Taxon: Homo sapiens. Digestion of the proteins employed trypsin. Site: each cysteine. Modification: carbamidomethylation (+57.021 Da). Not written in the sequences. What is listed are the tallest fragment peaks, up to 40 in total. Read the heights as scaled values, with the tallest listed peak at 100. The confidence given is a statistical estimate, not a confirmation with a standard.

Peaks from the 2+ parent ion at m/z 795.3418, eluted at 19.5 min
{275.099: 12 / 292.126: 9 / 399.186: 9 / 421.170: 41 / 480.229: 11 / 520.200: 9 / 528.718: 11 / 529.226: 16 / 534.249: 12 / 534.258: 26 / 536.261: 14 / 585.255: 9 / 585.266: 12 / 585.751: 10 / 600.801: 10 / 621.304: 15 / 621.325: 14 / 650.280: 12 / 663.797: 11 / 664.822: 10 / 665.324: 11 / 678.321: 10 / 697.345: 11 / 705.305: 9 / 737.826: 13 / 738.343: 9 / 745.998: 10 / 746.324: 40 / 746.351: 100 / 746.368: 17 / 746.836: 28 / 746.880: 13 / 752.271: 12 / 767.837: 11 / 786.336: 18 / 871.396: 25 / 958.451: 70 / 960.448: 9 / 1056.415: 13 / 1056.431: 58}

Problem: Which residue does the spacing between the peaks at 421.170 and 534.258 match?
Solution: The gap equals 113.088 and corresponds to leucine or isoleucine (L/I), which has a residue mass of 113.084.

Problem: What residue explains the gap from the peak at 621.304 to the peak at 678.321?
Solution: The peaks are 57.017 apart, matching glycine (G) with residue mass 57.021.

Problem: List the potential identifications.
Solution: {"YQELPNS[Phospho]GPPHDR": 0.99}

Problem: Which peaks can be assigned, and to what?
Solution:
275.10  b(2)-NH3
292.13  b(2)
421.17  b(3)
520.20  y(9)-NH3²⁺
528.72  y(9)²⁺
534.26  b(4)
536.26  y(10)-H3PO4²⁺
585.26  y(10)²⁺
585.75  y(10)²⁺ iso1
600.80  y(11)-H3PO4²⁺
621.30  y(5)
664.82  y(12)-H3PO4²⁺
665.32  y(12)-H3PO4²⁺ iso1
678.32  y(6)
705.31  y(12)-NH3²⁺
746.35  p-H3PO4²⁺
786.34  p-H2O²⁺
871.40  b(8)-H3PO4
958.45  y(9)-H3PO4
1056.43  y(9)

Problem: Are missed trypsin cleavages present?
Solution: No, none.

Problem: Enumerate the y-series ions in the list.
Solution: y5, y6, y9 and y10.

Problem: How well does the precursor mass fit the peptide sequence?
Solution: The calculated m/z comes out at 795.3408, for an error of +1.2 ppm.

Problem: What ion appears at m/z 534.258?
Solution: The signal at m/z 534.258 is annotated b(4): the first 4 residues (YQEL), charge 1+.